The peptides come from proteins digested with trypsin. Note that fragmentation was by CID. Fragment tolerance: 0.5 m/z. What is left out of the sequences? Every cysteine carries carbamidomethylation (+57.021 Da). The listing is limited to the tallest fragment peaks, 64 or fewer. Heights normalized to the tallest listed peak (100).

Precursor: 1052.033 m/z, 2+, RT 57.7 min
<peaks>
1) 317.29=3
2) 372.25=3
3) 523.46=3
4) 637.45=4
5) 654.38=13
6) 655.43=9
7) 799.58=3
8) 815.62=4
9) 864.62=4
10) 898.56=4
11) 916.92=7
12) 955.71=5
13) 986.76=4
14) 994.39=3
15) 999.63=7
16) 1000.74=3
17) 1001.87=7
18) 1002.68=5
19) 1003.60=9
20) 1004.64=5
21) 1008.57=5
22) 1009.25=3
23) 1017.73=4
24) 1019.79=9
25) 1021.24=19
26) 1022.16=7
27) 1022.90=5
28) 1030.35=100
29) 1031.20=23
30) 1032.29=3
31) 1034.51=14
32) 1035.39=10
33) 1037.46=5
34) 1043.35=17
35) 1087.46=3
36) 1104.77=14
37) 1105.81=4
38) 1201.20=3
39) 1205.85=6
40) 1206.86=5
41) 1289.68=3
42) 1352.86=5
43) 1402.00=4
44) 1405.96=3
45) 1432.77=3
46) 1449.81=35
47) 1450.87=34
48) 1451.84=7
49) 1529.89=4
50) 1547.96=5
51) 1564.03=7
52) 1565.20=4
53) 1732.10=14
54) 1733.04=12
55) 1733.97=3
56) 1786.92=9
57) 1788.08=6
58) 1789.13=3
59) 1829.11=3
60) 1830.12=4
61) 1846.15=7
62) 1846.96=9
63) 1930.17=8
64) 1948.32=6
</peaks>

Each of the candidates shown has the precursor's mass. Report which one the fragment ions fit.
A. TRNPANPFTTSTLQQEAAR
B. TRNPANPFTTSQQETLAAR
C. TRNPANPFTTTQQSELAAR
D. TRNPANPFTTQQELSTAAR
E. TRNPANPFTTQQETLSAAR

A
Matched b and y ions stand at 19 for A, 16 for B, 16 for C, 16 for D and 15 for E.

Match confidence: 99%
Peak assignments:
ion	m/z
y3	317.29
b3	372.25
b5-NH3	523.46
b6-NH3	637.45
b6	654.38
y7	815.62
y9-NH3	986.76
b9	999.63
b9 M+1	1000.74
y18++	1001.87
y9	1003.60
y9 M+1	1004.64
precursor-H2O++	1043.35
y10	1104.77
y10 M+1	1105.81
y11	1205.85
y11 M+1	1206.86
y12	1352.86
b13	1402.00
y13-NH3	1432.77
y13	1449.81
y13 M+1	1450.87
b14	1529.89
y14	1564.03
y14 M+1	1565.20
y16	1732.10
y16 M+1	1733.04
b16	1786.92
b16 M+1	1788.08
y17-NH3	1829.11
a17	1830.12
y17	1846.15
y17 M+1	1846.96